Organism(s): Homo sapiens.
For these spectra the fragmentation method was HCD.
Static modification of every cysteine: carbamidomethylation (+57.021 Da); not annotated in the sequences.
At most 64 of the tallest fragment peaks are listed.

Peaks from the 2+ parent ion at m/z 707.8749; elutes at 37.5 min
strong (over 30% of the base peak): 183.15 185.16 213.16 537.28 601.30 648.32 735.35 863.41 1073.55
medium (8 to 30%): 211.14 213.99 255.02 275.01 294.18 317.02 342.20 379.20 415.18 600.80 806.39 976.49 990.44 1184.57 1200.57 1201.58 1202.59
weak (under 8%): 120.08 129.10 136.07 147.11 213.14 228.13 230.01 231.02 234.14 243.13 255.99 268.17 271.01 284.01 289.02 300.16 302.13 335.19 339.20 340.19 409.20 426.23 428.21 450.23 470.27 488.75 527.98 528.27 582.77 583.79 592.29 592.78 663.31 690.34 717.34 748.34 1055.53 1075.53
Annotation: 129.10: y1-H2O; 147.11: y1; 183.15: internal-PL-CO; 185.16: a2; 211.14: internal-PL; 213.16: b2; 234.14: y2; 243.13: internal-LE; 268.17: internal-PLG; 335.19: y3; 339.20: internal-PLGA; 340.19: internal-LEP; 342.20: b3; 415.18: internal-PSET; 426.23: internal-PLGAS; 488.75: y10^2; 528.27: y11-H2O^2; 537.28: y11^2; 648.32: y6; 717.34: y7-H2O; 735.35: y7; 806.39: y8; 863.41: y9; 976.49: y10; 1055.53: y11-H2O; 1073.55: y11; 1184.57: y12-H2O; 1202.59: y12
ID: VLEPLGASPSETSK
Match confidence: firm
PTMs: none | Elemental formula: C61H103N15O23 | Calculated monoisotopic mass: 1413.7351 Da | Precursor error: +0.1 ppm | Backbone bonds with an ion: 10 of 13 | Protein match: Sal-like protein 2 (SALL2, Q9Y467) | Protein positions: 578-591 | Species: Homo sapiens | Neutral mass: 1413.735 Da | Order taken from the database: V1-L2, P9-E11